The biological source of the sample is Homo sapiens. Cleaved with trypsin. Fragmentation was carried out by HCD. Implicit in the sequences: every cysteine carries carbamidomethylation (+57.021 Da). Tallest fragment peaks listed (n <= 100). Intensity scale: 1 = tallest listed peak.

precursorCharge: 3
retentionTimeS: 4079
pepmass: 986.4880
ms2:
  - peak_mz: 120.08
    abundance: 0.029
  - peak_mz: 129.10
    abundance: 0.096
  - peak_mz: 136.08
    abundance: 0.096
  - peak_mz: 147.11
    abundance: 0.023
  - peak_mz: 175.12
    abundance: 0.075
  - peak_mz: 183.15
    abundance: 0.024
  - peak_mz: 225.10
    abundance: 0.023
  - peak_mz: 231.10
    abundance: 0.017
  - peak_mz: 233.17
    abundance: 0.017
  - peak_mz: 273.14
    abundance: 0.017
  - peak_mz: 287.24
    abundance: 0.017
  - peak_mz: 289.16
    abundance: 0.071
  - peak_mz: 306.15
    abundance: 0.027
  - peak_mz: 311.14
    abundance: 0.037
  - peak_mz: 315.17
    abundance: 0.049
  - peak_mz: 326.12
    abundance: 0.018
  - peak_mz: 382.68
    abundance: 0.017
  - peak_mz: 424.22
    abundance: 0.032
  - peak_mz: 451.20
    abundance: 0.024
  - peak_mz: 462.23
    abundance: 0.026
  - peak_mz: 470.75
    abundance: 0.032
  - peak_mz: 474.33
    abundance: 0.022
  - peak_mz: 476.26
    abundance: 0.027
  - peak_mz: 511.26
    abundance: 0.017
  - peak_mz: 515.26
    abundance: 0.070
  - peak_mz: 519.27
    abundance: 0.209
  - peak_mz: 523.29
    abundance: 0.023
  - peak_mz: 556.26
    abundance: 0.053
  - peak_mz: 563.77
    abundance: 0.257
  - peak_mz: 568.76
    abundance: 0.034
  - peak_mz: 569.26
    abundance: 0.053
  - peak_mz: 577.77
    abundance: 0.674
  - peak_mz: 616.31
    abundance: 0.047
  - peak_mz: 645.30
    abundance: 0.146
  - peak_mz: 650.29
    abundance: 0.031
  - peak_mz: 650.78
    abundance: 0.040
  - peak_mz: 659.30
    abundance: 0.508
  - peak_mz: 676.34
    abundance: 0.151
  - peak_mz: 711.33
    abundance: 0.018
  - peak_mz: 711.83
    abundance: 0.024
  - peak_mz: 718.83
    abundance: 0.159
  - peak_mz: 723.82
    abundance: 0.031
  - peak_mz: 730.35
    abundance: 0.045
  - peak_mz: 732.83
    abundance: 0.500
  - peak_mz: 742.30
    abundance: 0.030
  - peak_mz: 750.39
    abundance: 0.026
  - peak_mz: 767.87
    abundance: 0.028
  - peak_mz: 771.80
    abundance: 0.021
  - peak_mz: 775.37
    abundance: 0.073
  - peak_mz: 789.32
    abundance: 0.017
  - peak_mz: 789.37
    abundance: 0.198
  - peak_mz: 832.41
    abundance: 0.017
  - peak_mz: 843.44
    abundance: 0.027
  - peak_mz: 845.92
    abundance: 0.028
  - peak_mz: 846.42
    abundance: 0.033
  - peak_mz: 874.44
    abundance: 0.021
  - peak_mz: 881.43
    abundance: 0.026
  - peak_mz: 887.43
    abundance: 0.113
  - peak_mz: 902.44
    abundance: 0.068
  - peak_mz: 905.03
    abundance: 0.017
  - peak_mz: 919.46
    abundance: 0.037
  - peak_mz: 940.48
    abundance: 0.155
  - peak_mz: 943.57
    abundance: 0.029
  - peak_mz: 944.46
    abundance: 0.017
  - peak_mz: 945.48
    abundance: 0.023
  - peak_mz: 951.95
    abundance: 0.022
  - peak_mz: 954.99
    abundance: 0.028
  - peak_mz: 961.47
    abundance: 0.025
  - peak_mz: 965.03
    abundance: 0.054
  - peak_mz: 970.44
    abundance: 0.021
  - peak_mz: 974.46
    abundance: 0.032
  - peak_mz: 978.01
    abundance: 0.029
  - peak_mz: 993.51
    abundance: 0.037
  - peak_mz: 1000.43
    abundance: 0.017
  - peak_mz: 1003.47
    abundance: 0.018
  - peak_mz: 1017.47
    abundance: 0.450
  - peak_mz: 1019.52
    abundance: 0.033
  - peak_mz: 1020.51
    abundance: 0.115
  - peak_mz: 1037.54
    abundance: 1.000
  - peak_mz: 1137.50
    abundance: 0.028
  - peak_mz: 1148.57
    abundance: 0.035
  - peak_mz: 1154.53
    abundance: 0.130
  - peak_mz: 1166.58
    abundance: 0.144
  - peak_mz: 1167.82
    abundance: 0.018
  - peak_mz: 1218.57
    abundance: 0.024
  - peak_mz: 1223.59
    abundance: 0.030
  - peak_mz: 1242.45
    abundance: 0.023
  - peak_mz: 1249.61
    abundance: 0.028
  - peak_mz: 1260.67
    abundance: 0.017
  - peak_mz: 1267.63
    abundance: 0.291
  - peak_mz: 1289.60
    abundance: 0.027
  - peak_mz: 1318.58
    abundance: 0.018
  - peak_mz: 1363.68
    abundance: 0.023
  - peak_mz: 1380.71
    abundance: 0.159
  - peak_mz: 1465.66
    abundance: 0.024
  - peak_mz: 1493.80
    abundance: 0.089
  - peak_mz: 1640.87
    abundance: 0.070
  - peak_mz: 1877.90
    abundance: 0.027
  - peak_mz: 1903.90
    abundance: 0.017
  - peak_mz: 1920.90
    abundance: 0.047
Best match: [+43.0058]-YLRAEPEDHYFLLTEPPLNTPENR, near certain, 99%
Molecular formula: C133H197N35O42 | Precursor mass error: +2.2 ppm | Matched intensity: 77% | Bond coverage: 18 of 23 | Source protein: Actin-related protein 3 (ACTR3, P61158) | Residues: 100-123 | Protein's organism: Homo sapiens | Order not shown by the fragments: Y1-R3, A4-E5, P6-E7, P21-E22
Peaks accounted for: imm(F) at 120.08; imm(Y) at 136.08; y1 at 175.12; int(TE) at 231.10; y2 at 289.16; int(YF) at 311.14; int(YFL) at 424.22; y8-NH3^2 at 462.23; y8^2 at 470.75; b3 at 476.26; y4 at 515.26; y9^2 at 519.27; int(PPLNT) at 523.29; b9-H2O^2 at 568.76; b9-NH3^2 at 569.26; b9^2 at 577.77; y5 at 616.31; b10-H2O^2 at 650.29; b10-NH3^2 at 650.78; b10^2 at 659.30; b5 at 676.34; b11-H2O^2 at 723.82; y6 at 730.35; b11^2 at 732.83; int(PEDHYF) at 789.32; b12^2 at 789.37; y7 at 843.44; b13^2 at 845.92; b13^2 13C at 846.42; a7 at 874.44; b14-H2O^2 at 887.43; b7 at 902.44; y8 at 940.48; b15-H2O^2 at 951.95; b8-NH3 at 1000.43; b8 at 1017.47; y9-H2O at 1019.52; y9-NH3 at 1020.51; y9 at 1037.54; b9-NH3 at 1137.50; y10-H2O at 1148.57; b9 at 1154.53; y10 at 1166.58; y11-H2O at 1249.61; y11 at 1267.63; y12-NH3 at 1363.68; y12 at 1380.71; y13 at 1493.80; y14 at 1640.87; b15-NH3 at 1903.90; b15 at 1920.90